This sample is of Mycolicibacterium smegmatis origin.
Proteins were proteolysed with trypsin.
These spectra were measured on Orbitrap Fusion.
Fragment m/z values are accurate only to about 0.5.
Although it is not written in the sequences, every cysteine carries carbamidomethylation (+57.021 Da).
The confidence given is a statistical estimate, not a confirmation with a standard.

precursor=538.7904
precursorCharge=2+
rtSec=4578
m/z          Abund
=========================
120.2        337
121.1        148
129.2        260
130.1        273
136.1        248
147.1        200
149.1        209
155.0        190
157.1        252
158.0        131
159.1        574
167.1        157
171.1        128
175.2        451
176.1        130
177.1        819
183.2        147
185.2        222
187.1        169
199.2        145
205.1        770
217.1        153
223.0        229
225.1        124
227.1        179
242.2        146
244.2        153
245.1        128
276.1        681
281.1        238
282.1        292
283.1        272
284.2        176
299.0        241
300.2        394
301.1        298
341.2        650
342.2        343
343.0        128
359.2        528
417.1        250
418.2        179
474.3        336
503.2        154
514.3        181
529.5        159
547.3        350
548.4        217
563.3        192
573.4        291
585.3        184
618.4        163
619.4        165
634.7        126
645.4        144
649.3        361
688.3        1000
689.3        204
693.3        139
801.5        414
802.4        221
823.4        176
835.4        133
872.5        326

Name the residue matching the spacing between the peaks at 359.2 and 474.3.
The step is 115.1; aspartate (D) has residue mass 115.0 and matches it.

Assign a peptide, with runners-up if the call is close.
GFAIDVDALR, 0.99

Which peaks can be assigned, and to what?
- 120.2: imm(F)
- 157.1: y1-H2O
- 175.2: y1
- 177.1: a2
- 187.1: b2-H2O
- 205.1: b2
- 276.1: b3
- 341.2: y3-H2O
- 359.2: y3
- 474.3: y4
- 573.4: y5
- 585.3: b6-H2O
- 688.3: y6
- 689.3: y6 iso1
- 801.5: y7
- 802.4: y7 iso1
- 872.5: y8

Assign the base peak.
m/z 688.3 corresponds to y6, i.e. the last 6 residues (DVDALR), charge 1+.

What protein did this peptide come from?
PLP-dependent aminotransferases (MSMEG_5725, A0R470), residues 144 to 153.